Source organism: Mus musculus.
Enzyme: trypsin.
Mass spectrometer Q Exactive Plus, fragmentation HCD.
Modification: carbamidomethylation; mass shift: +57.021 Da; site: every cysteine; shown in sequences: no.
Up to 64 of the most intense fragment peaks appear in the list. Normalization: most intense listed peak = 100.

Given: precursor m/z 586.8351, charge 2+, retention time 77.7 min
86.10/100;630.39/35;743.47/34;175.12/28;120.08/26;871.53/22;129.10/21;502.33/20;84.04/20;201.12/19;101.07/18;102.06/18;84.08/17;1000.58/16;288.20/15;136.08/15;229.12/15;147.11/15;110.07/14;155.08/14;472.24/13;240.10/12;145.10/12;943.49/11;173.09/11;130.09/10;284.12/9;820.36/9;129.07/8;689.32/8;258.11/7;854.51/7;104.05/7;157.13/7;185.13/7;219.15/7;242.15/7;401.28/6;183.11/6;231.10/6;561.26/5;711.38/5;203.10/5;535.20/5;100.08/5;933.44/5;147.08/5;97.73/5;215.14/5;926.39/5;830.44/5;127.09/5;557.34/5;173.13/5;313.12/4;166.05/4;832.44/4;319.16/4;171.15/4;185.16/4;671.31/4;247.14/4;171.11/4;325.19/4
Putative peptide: ATEQLQTILR [0.99]
Modifications: none
Chemical formula: C50H89N15O17
Theoretical neutral mass: 1171.6561 Da
Precursor error: -0.4 ppm
Protein's organism: Mus musculus
Order taken from the database: A1-T2
Annotated peaks:
86.10/100 imm L/I;630.39/35 y5;743.47/34 y6;175.12/28 y1;120.08/26 unassigned;871.53/22 y7;129.10/21 unassigned;502.33/20 y4;84.04/20 imm E-H2O;201.12/19 unassigned;101.07/18 imm Q;102.06/18 imm E;84.08/17 unassigned;1000.58/16 y8;288.20/15 y2;136.08/15 unassigned;229.12/15 unassigned;147.11/15 unassigned;110.07/14 unassigned;155.08/14 b2-H2O;472.24/13 unassigned;240.10/12 int(EQ-H2O);145.10/12 a2;943.49/11 unassigned;173.09/11 b2;130.09/10 unassigned;284.12/9 b3-H2O;820.36/9 unassigned;129.07/8 unassigned;689.32/8 unassigned;258.11/7 int(EQ);854.51/7 y7-NH3;104.05/7 unassigned;157.13/7 unassigned;185.13/7 unassigned;219.15/7 unassigned;242.15/7 int(QL);401.28/6 y3;183.11/6 unassigned;231.10/6 int(TE);561.26/5 unassigned;711.38/5 unassigned;203.10/5 int(TE-CO);535.20/5 unassigned;100.08/5 unassigned;933.44/5 unassigned;147.08/5 unassigned;97.73/5 unassigned;215.14/5 int(TI);926.39/5 unassigned;830.44/5 unassigned;127.09/5 unassigned;557.34/5 unassigned;173.13/5 unassigned;313.12/4 unassigned;166.05/4 unassigned;832.44/4 unassigned;319.16/4 unassigned;171.15/4 unassigned;185.16/4 unassigned;671.31/4 unassigned;247.14/4 unassigned;171.11/4 unassigned;325.19/4 unassigned